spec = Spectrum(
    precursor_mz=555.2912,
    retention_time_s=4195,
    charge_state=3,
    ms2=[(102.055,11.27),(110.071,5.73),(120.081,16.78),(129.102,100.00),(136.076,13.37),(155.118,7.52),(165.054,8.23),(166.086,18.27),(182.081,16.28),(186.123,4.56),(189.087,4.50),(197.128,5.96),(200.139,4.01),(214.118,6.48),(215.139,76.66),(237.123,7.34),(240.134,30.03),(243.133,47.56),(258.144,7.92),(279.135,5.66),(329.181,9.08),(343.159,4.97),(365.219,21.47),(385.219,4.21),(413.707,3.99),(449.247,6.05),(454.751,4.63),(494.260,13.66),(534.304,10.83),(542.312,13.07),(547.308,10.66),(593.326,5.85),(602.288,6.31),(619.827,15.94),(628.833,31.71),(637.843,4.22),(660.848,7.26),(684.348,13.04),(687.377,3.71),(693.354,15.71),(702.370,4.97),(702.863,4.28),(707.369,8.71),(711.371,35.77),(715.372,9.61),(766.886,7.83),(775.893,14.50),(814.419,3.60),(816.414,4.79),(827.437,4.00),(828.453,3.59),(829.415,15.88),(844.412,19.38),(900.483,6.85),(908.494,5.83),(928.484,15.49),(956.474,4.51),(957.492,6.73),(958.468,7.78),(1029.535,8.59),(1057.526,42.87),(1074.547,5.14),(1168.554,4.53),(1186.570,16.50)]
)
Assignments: 102.055 imm E | 120.081 imm F | 166.086 y1 | 215.139 a2 | 237.123 y2 | 243.133 b2 | 329.181 int. EKA | 343.159 int. NVE | 365.219 y3 | 413.707 b8-H2O++ | 494.260 y4 | 593.326 y5 | 660.848 y12++ | 702.370 y13-H2O++ | 702.863 y13-NH3++ | 707.369 y6 | 711.371 y13++ | 766.886 y14-H2O++ | 775.893 y14++ | 816.414 a8 | 844.412 b8 | 957.492 b9
Possible identities:
  IETSARDAINVEKAF [confident]
Formula: C72H118N20O25
Precursor error: -3.6 ppm
Explained intensity: 41%
Cleavages seen: 10 of 14
Protein match: Ras-related protein Rab-39B (RAB39B, Q96DA2)
Location: 150-164
Protein's organism: Homo sapiens

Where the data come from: The sample originates from Homo sapiens. Recorded for this sample: material: prefrontal cortex, sarkosyl-insoluble filament extract; clinical group: FTLD-TDP type C; extract: sarkosyl-insoluble, chymotrypsin digest; fraction: 2. enzyme=chymotrypsin. The instrument was Q Exactive Plus, and the fragmentation method was HCD.